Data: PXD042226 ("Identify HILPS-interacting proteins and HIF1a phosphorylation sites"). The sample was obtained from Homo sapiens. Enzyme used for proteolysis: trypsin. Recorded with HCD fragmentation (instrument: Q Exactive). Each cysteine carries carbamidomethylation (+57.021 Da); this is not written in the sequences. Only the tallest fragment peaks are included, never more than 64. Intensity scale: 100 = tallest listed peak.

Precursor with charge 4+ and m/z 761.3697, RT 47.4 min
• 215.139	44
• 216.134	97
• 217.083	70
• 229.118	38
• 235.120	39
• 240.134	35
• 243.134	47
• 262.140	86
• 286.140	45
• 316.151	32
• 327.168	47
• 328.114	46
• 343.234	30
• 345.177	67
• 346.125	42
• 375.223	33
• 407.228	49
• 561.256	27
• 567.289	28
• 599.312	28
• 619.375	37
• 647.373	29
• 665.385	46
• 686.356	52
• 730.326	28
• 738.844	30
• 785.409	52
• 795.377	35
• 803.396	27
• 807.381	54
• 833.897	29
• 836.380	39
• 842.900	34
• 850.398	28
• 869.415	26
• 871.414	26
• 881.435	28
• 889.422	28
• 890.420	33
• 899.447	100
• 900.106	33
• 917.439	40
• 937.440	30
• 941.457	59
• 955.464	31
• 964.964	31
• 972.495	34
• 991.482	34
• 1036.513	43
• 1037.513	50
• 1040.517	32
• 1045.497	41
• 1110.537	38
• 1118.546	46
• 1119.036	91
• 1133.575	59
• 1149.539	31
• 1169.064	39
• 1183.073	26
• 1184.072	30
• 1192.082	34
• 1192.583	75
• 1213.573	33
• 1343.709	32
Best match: SKESEVFYELAHQLPLPHNVSSHLDK + a calcium ion in place of two protons (+37.947 Da) (site open) - probable
Taxon: Homo sapiens
Precursor neutral mass: 3041.450 Da
Annotation: 262.140 (y(2)); 375.223 (y(3)); 599.312 (y(5)); 686.356 (y(6)); 785.409 (y(7)); 899.447 (y(8)); 1036.513 (y(9)); 1133.575 (y(10)); 567.289 (y(10)^2+); 1343.709 (y(12)); 1118.546 (y(19)^2+); 1192.082 (y(20)^2+); 900.106 (y(23)^3+); 216.134 (b(2)); 345.177 (b(3)); 561.256 (b(5)); 807.381 (b(7)); 850.398 (b(14)^2+); 955.464 (b(16)^2+); 881.435 (y(8)-H2O); 1183.073 (y(20)-H2O^2+); 327.168 (b(3)-H2O); 1213.573 (b(21)-H2O^2+); 316.151 (int SEV); 328.114 (int ESE-H2O); 346.125 (int ESE); 1037.513 (y(9) isotope); 1192.583 (y(20)^2+ isotope)